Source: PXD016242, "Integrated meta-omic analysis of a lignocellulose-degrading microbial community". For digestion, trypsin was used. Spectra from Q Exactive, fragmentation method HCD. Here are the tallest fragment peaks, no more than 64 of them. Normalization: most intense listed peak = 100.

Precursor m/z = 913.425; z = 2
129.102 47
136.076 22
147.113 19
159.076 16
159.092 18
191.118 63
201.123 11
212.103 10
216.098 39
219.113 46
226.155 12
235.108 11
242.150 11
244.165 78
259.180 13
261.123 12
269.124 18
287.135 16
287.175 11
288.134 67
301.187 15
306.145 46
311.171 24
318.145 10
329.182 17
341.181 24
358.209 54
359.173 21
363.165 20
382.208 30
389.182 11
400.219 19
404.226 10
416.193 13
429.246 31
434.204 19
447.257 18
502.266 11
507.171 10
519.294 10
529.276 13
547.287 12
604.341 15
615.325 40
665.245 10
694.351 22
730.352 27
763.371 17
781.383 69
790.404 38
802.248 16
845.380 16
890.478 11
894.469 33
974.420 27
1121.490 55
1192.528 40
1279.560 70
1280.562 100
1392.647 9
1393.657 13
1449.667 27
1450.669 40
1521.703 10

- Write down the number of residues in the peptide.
  The peptide has 17 residues.

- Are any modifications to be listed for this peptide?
  Negative.

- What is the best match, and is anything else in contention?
  AFSAGLSAFEDDWANPK (firm)

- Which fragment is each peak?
  y1-H2O+ = 129.102; y1+ = 147.113; internal SA = 159.076; W immonium = 159.092; a2+ = 191.118; internal LS = 201.123; internal NP = 212.103; internal SAG = 216.098; b2+ = 219.113; y2-H2O+ = 226.155; internal FS = 235.108; internal AGL = 242.150; y2+ = 244.165; b3-H2O+ = 288.134; b3+ = 306.145; internal SAGL = 329.182; y3-NH3+ = 341.181; y3+ = 358.209; b4-H2O+ = 359.173; internal FSAG = 363.165; b5-H2O+ = 416.193; y4+ = 429.246; b5+ = 434.204; internal FEDD = 507.171; a6+ = 519.294; b6-H2O+ = 529.276; b6+ = 547.287; y5+ = 615.325; y6+ = 730.352; y7+ = 845.380; y8+ = 974.420; y9+ = 1121.490; y10+ = 1192.528; y11+ = 1279.560; y11+ 13C = 1280.562; y12+ = 1392.647; y12+ 13C = 1393.657; y13+ = 1449.667; y13+ 13C = 1450.669